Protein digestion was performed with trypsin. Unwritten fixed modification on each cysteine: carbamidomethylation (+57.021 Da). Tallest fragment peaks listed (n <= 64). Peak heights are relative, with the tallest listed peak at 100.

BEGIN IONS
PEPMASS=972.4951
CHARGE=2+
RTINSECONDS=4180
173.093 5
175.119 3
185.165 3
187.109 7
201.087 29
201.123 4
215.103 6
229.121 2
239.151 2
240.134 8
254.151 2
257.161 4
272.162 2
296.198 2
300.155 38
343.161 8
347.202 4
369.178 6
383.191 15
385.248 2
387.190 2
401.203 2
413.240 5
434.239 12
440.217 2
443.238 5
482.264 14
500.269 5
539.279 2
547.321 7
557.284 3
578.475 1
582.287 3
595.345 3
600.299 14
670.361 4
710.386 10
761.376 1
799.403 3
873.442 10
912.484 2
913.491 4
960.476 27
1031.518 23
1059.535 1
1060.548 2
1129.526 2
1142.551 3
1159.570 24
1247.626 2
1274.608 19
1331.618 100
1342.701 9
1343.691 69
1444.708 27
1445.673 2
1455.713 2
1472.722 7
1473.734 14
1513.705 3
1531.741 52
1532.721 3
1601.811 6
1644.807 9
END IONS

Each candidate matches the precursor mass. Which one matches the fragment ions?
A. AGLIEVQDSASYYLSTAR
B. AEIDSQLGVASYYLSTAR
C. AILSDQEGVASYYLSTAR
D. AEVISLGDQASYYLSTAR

Option D. Per candidate, the matched b and y ions number 8 for A, 9 for B, 11 for C and 18 for D.

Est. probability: 0.90
Explained peaks:
173.093  a2
175.119  y1
201.087  b2
201.123  internal-IS
272.162  a3
300.155  b3
347.202  y3
385.248  a4
413.240  b4
434.239  y4
440.217  internal-YYL
482.264  b5-H2O
500.269  b5
547.321  y5
595.345  b6-H2O
710.386  y6
873.442  y7
960.476  y8
1031.518  y9
1142.551  y10-NH3
1159.570  y10
1274.608  y11
1331.618  y12
1444.708  y13
1513.705  y14-H2O
1531.741  y14
1644.807  y15
Probably co-isolated: DVQKEPWFLEINPNGR (2+), giving b2 215.103, b3 343.161, y4 443.238, b5 600.299, y6 670.361, y7 799.403, y8 912.484